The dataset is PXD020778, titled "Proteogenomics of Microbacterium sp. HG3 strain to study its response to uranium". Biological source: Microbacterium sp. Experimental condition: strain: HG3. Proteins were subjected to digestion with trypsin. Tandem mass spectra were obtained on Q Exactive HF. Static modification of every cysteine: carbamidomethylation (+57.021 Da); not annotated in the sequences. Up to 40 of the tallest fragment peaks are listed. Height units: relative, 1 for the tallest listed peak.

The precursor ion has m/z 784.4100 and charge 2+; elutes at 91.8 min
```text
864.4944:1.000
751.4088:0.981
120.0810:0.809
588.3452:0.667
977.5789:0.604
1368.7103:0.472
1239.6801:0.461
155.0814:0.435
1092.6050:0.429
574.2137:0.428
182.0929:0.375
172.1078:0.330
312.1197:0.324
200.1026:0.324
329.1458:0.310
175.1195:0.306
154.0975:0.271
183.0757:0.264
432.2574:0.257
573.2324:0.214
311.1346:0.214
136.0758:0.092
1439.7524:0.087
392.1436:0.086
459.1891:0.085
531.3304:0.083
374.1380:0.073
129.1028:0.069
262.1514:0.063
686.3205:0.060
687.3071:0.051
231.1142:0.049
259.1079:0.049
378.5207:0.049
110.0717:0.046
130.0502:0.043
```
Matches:
1) QAEFDILYGVGISR (0.99)
Backbone bonds with an ion: 12 of 13
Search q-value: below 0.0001
Neutral mass: 1566.805 Da
Residues the ladder does not order: G11-I12
Assigned peaks: 175.12 [y1], 262.15 [y2], 432.26 [y4], 531.33 [y5], 588.35 [y6], 751.41 [y7], 864.49 [y8], 977.58 [y9], 1092.61 [y10], 1239.68 [y11], 1368.71 [y12], 1439.75 [y13], 200.10 [b2], 329.15 [b3], 182.09 [b2-H2O], 183.08 [b2-NH3], 311.13 [b3-H2O], 312.12 [b3-NH3], 459.19 [b4-NH3], 573.23 [b5-H2O], 574.21 [b5-NH3], 686.32 [b6-H2O], 687.31 [b6-NH3], 172.11 [a2], 374.14 [int EFD-H2O], 392.14 [int EFD], 120.08 [Imm-F], 136.08 [Imm-Y]